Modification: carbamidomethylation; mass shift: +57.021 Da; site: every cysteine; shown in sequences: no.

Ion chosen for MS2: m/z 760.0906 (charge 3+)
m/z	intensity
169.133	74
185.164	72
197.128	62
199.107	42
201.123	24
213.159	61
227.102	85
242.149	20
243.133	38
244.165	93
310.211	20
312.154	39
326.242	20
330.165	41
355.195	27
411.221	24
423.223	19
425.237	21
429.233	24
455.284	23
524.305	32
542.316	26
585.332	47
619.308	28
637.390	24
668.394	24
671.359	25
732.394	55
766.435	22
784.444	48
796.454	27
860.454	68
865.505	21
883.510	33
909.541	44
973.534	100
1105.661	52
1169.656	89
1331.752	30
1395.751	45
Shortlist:
  VILESIEVPEPVIQLM(+15.99)VEPK: 99%
Modified residues: oxidation on M16 | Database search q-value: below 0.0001 | Residues the ladder does not order: V1-I2, I6-E7, P9-E10, P11-V12, M16-E18, P19-K20
Fragment assignments:
169.133	74	VP-28 internal
185.164	72	a2
197.128	62	VP internal
199.107	42	PE-28 internal
201.123	24	SI internal
213.159	61	b2
227.102	85	PE internal
242.149	20	IQ internal
243.133	38	LE internal
244.165	93	y2
310.211	20	PVI internal
312.154	39	LES-18 internal
326.242	20	b3
330.165	41	LES internal
355.195	27	y3-18
411.221	24	?
423.223	19	VPEP internal
425.237	21	?
429.233	24	SIEV internal
455.284	23	b4
524.305	32	b5-18
542.316	26	b5
585.332	47	y10^2
619.308	28	y5
637.390	24	b6-18
668.394	24	y6-64
671.359	25	?
732.394	55	y6
766.435	22	b7-18
784.444	48	b7
796.454	27	y7-64
860.454	68	y7
865.505	21	b8-18
883.510	33	b8
909.541	44	y8-64
973.534	100	y8
1105.661	52	y10-64
1169.656	89	y10
1331.752	30	y12-64
1395.751	45	y12

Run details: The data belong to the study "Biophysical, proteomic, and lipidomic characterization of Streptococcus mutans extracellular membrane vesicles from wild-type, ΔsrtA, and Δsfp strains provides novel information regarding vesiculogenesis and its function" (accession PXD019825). Origin (species): Streptococcus mutans serotype C. Conditions of this sample: material: cytoplasmic membrane; medium: Terleckyj defined medium; genotype: srtA deletion. Peptides were produced with trypsin as the protease. MS/MS acquired on Q Exactive HF.